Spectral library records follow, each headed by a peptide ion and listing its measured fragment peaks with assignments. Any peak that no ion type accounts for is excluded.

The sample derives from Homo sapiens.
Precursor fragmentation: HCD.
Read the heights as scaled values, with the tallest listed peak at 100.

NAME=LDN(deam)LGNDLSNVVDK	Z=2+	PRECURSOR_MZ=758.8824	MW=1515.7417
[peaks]
mz[129.103]=24 <y1-H2O>
mz[130.087]=16 <y1-NH3>
mz[147.114]=31 <y1>
mz[171.114]=7 <internal LG>
mz[201.124]=72 <a2>
mz[211.109]=6 <b2-H2O>
mz[229.120]=33 <b2>
mz[231.062]=7 <internal DN(deam)>
mz[244.130]=7 <y2-H2O>
mz[262.141]=32 <y2>
mz[316.152]=12 <a3>
mz[344.147]=23 <b3>
mz[361.210]=18 <y3>
mz[429.237]=31 <a4>
mz[457.231]=8 <b4>
mz[460.279]=8 <y4>
mz[574.326]=8 <y5>
mz[661.355]=28 <y6>
mz[774.440]=20 <y7>
mz[889.471]=18 <y8>
mz[1003.512]=22 <y9>
mz[1043.501]=9 <y10-NH3>
mz[1060.533]=100 <y10>
mz[1173.617]=7 <y11>
mz[1288.647]=13 <y12>
mz[1403.675]=8 <y13>
Confidence in the match: confident

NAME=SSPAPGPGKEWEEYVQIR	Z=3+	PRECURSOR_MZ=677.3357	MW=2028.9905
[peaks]
mz[136.075]=100 <immonium Y>
mz[147.076]=31 <a2>
mz[158.092]=13 <y1-NH3>
mz[159.091]=31 <immonium W>
mz[175.071]=25 <b2>
mz[175.119]=62 <y1>
mz[238.118]=11 <internal SPA-H2O>
mz[254.113]=52 <b3-H2O>
mz[256.129]=14 <internal SPA>
mz[271.175]=7 <y2-NH3>
mz[272.123]=13 <b3>
mz[283.175]=47 <internal PGK>
mz[288.202]=29 <y2>
mz[309.154]=8 <internal PGPG>
mz[315.165]=12 <a4>
mz[325.149]=15 <b4-H2O>
mz[343.160]=25 <b4>
mz[412.218]=10 <internal PGKE>
mz[416.260]=43 <y3>
mz[437.250]=29 <internal PGPGK>
mz[515.330]=54 <y4>
mz[807.435]=57 <y6>
mz[844.426]=14 <y14 2+>
mz[844.922]=24 <y14 2+ isotope>
mz[936.477]=41 <y7>
mz[1122.560]=33 <y8>
Confidence in the match: confident

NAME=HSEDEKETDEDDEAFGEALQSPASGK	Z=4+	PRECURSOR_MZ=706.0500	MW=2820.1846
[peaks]
mz[120.081]=55 <immonium F>
mz[129.102]=4 <y1-H2O>
mz[147.113]=3 <y1>
mz[157.133]=4 <internal AL-CO>
mz[185.129]=3 <internal AL>
mz[187.072]=32 <internal GE>
mz[201.087]=7 <internal EA>
mz[204.134]=14 <y2>
mz[205.098]=7 <internal FG>
mz[225.098]=4 <b2>
mz[242.150]=9 <internal LQ>
mz[245.077]=4 <internal ED>
mz[256.129]=3 <internal SPA>
mz[258.109]=11 <internal GEA>
mz[276.134]=22 <internal AFG>
mz[291.166]=19 <y3>
mz[316.114]=4 <internal DEA>
mz[328.672]=4 <y7-H2O 2+>
mz[334.141]=13 <internal FGE>
mz[362.201]=4 <y4>
mz[405.179]=3 <internal EAFG>
mz[441.247]=4 <y5-H2O>
mz[459.256]=52 <y5>
mz[469.168]=8 <b4>
mz[528.278]=6 <y6-H2O>
mz[546.288]=100 <y6>
mz[598.212]=11 <b5>
mz[656.337]=14 <y7-H2O>
mz[657.322]=42 <y7-NH3>
mz[674.347]=77 <y7>
mz[769.416]=3 <y8-H2O>
mz[780.286]=9 <b13 2+>
mz[787.433]=49 <y8>
mz[806.798]=10 <b14-H2O 2+>
mz[815.804]=22 <b14 2+>
mz[858.473]=24 <y9>
mz[880.333]=4 <b15-H2O 2+>
mz[889.341]=12 <b15 2+>
mz[889.847]=16 <b15 2+ isotope>
mz[908.844]=7 <b16-H2O 2+>
mz[917.847]=9 <b16 2+>
mz[1017.887]=21 <b18 2+>
mz[1018.387]=29 <b18 2+ isotope>
mz[1044.522]=11 <y11>
mz[1071.421]=3 <b9>
mz[1182.465]=3 <b10-H2O>
Confidence in the match: fairly confident

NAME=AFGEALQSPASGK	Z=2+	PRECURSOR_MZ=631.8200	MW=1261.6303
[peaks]
mz[120.081]=66 <immonium F>
mz[129.102]=12 <y1-H2O>
mz[130.086]=5 <y1-NH3>
mz[147.113]=6 <y1>
mz[159.077]=3 <internal AS>
mz[183.076]=2 <internal EA-H2O>
mz[187.071]=25 <internal GE>
mz[191.118]=100 <a2>
mz[201.087]=13 <internal EA>
mz[204.134]=18 <y2>
mz[205.098]=5 <internal FG>
mz[219.113]=47 <b2>
mz[258.108]=42 <internal GEA>
mz[276.134]=27 <b3>
mz[291.167]=23 <y3>
mz[334.141]=12 <internal FGE>
mz[362.202]=3 <y4>
mz[371.192]=6 <internal GEAL>
mz[377.183]=13 <a4>
mz[387.166]=9 <b4-H2O>
mz[405.178]=23 <b4>
mz[441.245]=7 <y5-H2O>
mz[442.234]=3 <y5-NH3>
mz[448.220]=7 <a5>
mz[458.204]=8 <b5-H2O>
mz[459.257]=67 <y5>
mz[476.214]=15 <b5>
mz[528.274]=6 <y6-H2O>
mz[546.289]=99 <y6>
mz[561.302]=10 <a6>
mz[571.291]=7 <b6-H2O>
mz[589.296]=17 <b6>
mz[622.818]=4 <parent-H2O 2+>
mz[656.338]=13 <y7-H2O>
mz[657.320]=54 <y7-NH3>
mz[674.348]=67 <y7>
mz[717.357]=3 <b7>
mz[769.422]=2 <y8-H2O>
mz[787.431]=80 <y8>
mz[804.389]=5 <b8>
mz[841.440]=5 <y9-NH3>
mz[858.469]=84 <y9>
mz[987.511]=11 <y10>
mz[1026.528]=5 <y11-H2O>
mz[1044.532]=77 <y11>
Confidence in the match: confident

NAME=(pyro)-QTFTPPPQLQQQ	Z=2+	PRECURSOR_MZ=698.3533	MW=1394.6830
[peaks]
mz[101.072]=12 <immonium Q>
mz[120.082]=95 <immonium F>
mz[130.051]=16 <y1-NH3>
mz[147.077]=31 <y1>
mz[221.129]=31 <internal TF-CO>
mz[226.120]=6 <internal PQ>
mz[231.114]=7 <internal TF-H2O>
mz[249.125]=16 <internal TF>
mz[257.126]=24 <y2-H2O>
mz[258.110]=30 <y2-NH3>
mz[275.136]=9 <y2>
mz[342.146]=23 <b3-H2O>
mz[360.157]=14 <b3>
mz[385.184]=7 <y3-H2O>
mz[420.226]=19 <internal PPPQ>
mz[433.211]=8 <a4>
mz[443.194]=19 <b4-H2O>
mz[461.205]=39 <b4>
mz[533.312]=13 <internal PPPQL>
mz[564.318]=7 <internal PPQLQ>
mz[661.370]=22 <internal PPPQLQ>
mz[741.391]=13 <y6>
mz[821.419]=7 <y7-NH3>
mz[838.448]=29 <y7>
mz[918.474]=12 <y8-NH3>
mz[935.499]=100 <y8>
Confidence in the match: confident

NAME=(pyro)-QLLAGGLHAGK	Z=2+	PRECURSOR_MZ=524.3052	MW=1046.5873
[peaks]
mz[110.072]=7 <immonium H>
mz[129.068]=2 <internal AG>
mz[129.103]=8 <y1-H2O>
mz[130.089]=3 <y1-NH3>
mz[147.114]=5 <y1>
mz[157.135]=7 <internal LA-CO>
mz[185.130]=5 <internal LA>
mz[186.126]=2 <y2-H2O>
mz[197.130]=9 <a2>
mz[204.136]=13 <y2>
mz[209.105]=5 <internal HA>
mz[225.127]=4 <b2>
mz[275.173]=18 <y3>
mz[291.674]=2 <y6 2+>
mz[308.175]=2 <internal GLH>
mz[310.214]=11 <a3>
mz[320.184]=9 <y7 2+>
mz[338.210]=54 <b3>
mz[355.703]=26 <y8 2+>
mz[365.194]=7 <internal GGLH>
mz[394.224]=3 <y4-H2O>
mz[409.246]=9 <b4>
mz[412.237]=28 <y4>
mz[466.269]=5 <b5>
mz[515.299]=3 <parent-H2O 2+>
mz[582.342]=15 <y6>
mz[639.361]=100 <y7>
mz[710.398]=71 <y8>
mz[745.435]=3 <a8>
mz[773.434]=9 <b8>
mz[823.484]=8 <y9>
mz[844.474]=4 <b9>
mz[901.496]=2 <b10>
Confidence in the match: confident